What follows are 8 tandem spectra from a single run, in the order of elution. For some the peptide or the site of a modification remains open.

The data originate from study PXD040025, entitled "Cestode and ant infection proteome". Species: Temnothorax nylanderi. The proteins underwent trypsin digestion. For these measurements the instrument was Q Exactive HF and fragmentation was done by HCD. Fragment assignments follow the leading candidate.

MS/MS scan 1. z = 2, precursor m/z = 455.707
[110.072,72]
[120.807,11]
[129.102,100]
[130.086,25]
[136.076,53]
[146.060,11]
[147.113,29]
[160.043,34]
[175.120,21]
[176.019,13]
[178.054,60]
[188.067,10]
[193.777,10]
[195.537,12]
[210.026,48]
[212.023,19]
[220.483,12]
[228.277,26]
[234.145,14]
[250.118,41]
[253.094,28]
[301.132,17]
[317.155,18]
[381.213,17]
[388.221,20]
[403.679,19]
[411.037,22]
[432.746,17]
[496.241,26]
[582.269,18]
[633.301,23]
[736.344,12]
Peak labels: 147.11 [y1 +K]; 234.15 [y2 +S]; 381.21 [y3 +F]; 496.24 [y4 +D]; 633.30 [y5 +H]; 317.16 [y5 2+]; 129.10 [y1-H2O]; 130.09 [y1-NH3]; 250.12 [a2]; 110.07 [H immonium]; 136.08 [Y immonium]
Likeliest peptide: NYHDFSK
Confidence: 95%
Monoisotopic mass: 909.3981 Da; Explained intensity: 49%; Bond coverage: 5 of 6

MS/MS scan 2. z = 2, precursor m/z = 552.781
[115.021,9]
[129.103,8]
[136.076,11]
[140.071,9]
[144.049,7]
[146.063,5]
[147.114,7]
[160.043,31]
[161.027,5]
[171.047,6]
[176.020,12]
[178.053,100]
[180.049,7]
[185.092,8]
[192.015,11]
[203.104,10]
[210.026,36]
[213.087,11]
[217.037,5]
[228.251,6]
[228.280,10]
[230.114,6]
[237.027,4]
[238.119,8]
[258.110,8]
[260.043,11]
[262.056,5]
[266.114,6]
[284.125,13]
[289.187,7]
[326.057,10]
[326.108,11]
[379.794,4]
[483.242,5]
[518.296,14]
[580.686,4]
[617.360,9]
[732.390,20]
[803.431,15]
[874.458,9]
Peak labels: 147.11 [y1 +K]; 518.30 [y5]; 617.36 [y6 +V]; 732.39 [y7 +D]; 803.43 [y8 +A]; 874.46 [y9 +A]; 129.10 [y1-H2O]; 213.09 [b2-H2O]; 284.13 [b3-H2O]; 203.10 [a2]; 258.11 [AAD internal]
Likeliest peptide: ETAADVAQTAK
Confidence: 98%
Monoisotopic mass: 1103.5459 Da; Explained intensity: 26%; Bond coverage: 6 of 10

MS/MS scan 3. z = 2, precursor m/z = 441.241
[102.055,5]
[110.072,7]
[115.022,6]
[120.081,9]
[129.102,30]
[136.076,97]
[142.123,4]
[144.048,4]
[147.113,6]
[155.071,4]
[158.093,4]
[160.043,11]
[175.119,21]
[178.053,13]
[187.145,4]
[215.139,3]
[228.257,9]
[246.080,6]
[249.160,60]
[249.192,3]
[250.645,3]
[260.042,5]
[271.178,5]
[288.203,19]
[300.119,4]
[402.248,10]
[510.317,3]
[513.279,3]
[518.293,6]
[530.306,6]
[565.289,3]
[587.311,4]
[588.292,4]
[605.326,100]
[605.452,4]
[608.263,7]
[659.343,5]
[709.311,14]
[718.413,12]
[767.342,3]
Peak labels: 175.12 [y1 +R]; 288.20 [y2 +L]; 518.29 [y4 +TE]; 605.33 [y5 +S]; 718.41 [y6 +I]; 158.09 [y1-NH3]; 271.18 [y2-NH3]; 250.65 [y4-H2O 2+]; 587.31 [y5-H2O]; 249.16 [a2]; 102.06 [E immonium]; 136.08 [Y immonium]
Likeliest peptide: YISTELR
Confidence: 95%
Monoisotopic mass: 880.4654 Da; Explained intensity: 64%; Bond coverage: 5 of 6; Source protein: Transferrin-like domain-containing protein (DBV15_07939, A0A4S2KWE0)

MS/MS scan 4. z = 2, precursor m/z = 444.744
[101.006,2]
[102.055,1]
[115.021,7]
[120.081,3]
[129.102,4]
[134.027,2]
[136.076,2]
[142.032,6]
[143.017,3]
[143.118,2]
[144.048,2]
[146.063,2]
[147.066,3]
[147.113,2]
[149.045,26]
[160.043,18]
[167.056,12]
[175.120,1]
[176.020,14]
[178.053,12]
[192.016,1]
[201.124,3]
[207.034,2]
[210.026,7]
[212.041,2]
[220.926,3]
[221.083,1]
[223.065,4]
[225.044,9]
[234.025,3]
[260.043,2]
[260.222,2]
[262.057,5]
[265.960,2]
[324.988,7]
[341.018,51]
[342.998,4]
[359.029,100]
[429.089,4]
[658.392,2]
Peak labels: 175.12 [y1 +R]; 658.39 [y6]; 102.06 [E immonium]
Likeliest peptide: TELADLAR
Confidence: 35%

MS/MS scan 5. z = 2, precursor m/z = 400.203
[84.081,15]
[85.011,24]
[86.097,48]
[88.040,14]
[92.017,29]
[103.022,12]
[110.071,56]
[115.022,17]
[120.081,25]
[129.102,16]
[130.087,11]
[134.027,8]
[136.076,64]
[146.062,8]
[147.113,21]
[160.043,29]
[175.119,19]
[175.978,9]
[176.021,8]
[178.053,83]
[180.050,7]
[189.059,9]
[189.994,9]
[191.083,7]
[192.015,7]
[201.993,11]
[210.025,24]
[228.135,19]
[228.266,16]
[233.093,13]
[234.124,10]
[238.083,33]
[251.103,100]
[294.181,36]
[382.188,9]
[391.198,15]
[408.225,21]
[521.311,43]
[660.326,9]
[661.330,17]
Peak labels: -
Likeliest peptide: no confident match

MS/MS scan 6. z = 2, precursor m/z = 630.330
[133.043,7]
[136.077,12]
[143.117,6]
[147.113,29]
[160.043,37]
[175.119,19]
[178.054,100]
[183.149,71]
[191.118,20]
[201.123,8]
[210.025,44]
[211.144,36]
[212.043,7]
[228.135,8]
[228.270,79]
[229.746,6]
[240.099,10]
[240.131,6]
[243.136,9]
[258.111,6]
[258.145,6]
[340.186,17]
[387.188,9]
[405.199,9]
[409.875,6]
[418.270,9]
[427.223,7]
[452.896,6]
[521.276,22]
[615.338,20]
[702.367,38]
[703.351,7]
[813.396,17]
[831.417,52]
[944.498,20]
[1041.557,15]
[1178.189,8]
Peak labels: 147.11 [y1 +K]; 405.20 [y3 +EE]; 615.34 [y5 +PI]; 702.37 [y6 +S]; 831.42 [y7 +E]; 944.50 [y8 +I]; 1041.56 [y9 +P]; 521.28 [y9 2+]; 258.15 [y2-H2O]; 387.19 [y3-H2O]; 813.40 [y7-H2O]; 191.12 [a2]; 340.19 [PIE internal]; 427.22 [PIES internal]
Likeliest peptide: FAPIESPIEEK
Confidence: 99%
Monoisotopic mass: 1258.6445 Da; Explained intensity: 36%; Bond coverage: 7 of 10; Source protein: Gephyrin (DBV15_07919, A0A4S2JP96)

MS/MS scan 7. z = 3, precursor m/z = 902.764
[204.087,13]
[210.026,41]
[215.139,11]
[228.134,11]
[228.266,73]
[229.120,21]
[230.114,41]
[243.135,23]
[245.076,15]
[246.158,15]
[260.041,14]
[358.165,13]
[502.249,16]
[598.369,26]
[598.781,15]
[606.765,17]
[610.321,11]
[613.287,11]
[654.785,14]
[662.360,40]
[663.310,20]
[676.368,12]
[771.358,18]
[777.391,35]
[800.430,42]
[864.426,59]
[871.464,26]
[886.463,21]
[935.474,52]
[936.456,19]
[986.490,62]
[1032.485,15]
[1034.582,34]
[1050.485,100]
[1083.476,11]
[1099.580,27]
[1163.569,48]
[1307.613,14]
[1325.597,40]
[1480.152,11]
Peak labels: -
Likeliest peptide: no peptide assigned

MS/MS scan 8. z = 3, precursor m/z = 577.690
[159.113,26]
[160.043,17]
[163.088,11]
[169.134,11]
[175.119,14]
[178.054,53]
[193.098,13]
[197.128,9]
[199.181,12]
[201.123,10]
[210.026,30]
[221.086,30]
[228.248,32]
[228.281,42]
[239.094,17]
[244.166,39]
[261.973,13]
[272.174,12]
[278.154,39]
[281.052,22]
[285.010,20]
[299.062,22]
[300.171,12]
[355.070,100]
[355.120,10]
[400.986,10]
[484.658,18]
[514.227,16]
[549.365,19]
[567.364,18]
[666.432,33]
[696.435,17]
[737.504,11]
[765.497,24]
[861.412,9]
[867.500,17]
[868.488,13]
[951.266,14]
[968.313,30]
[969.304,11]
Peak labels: 244.17 [y2 +PK]; 696.44 [y6]; 867.50 [y8 +GN]; 567.36 [b5]; 666.43 [b6 +V]; 765.50 [b7 +V]; 175.12 [b3-H2O 2+]; 737.50 [a7]
Likeliest peptide: RLPVTVVVGNPIELPK
Confidence: 85%
Monoisotopic mass: 1730.0454 Da; Explained intensity: 20%; Bond coverage: 6 of 15